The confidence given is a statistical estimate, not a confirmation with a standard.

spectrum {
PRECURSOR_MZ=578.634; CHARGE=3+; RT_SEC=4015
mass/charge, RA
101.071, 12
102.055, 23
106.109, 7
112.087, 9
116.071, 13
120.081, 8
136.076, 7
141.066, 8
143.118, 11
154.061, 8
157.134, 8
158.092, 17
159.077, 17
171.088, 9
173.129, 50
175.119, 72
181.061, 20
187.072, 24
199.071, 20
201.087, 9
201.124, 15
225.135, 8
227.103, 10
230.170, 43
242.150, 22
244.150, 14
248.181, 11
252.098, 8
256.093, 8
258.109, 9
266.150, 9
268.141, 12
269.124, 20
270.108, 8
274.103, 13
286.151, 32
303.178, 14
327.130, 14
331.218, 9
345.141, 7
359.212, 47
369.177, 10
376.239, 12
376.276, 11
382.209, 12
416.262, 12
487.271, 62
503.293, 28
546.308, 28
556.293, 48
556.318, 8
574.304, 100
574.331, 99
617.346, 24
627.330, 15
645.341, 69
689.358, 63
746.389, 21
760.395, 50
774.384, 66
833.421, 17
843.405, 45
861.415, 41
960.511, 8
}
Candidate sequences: {"[TMT6plex]-EQSAESLADASLQR": "99%"}
Calculated monoisotopic mass: 1732.8794 Da; Intensity explained: 82%; Backbone bonds with an ion: 13 of 13; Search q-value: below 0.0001; From protein: TIM2 protein (timeout, Q9NAX2); Residues: 227-240; Protein's organism: Drosophila melanogaster; Neutral mass: 1732.880 Da; Order not shown by the fragments: none
What each peak is: {"175.119": "y1 +R", "303.178": "y2 +Q", "416.262": "y3 +L", "503.293": "y4 +S", "574.331": "y5 +A", "689.358": "y6 +D", "760.395": "y7 +A", "960.511": "y9 +SL", "359.212": "b1 +[TMT6plex]-E", "487.271": "b2 +Q", "574.304": "b3 +S", "645.341": "b4 +A", "774.384": "b5 +E", "861.415": "b6 +S", "158.092": "y1-NH3", "286.151": "y2-NH3", "556.318": "y5-H2O", "556.293": "b3-H2O", "627.330": "b4-H2O", "843.405": "b6-H2O", "331.218": "a1", "546.308": "a3", "617.346": "a4", "746.389": "a5", "833.421": "a6", "141.066": "int. SA-H2O", "159.077": "int. SA", "173.129": "int. SL-CO", "187.072": "int. AD", "201.087": "int. AE", "201.124": "int. SL", "242.150": "int. LQ", "256.093": "int. DAS-H2O", "258.109": "int. ADA", "274.103": "int. DAS", "345.141": "int. ADAS", "101.071": "Q immonium", "102.055": "E immonium", "112.087": "R-NH3 immonium", "230.170": "cleaved tag"}

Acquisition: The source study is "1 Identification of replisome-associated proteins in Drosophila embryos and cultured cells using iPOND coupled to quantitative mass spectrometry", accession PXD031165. Organism: Drosophila melanogaster. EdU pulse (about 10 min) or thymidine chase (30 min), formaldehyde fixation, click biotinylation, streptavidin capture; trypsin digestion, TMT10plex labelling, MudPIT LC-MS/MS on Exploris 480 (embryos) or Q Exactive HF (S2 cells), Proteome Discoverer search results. The sample: material: whole embryos; time: 3-5 h after egg laying (post-MZT); extract: iPOND streptavidin pull-down of EdU-labelled nascent chromatin; multiplexed conditions: EdU pulse and thymidine chase replicates. Protease for the digest: trypsin. Fragmentation = HCD.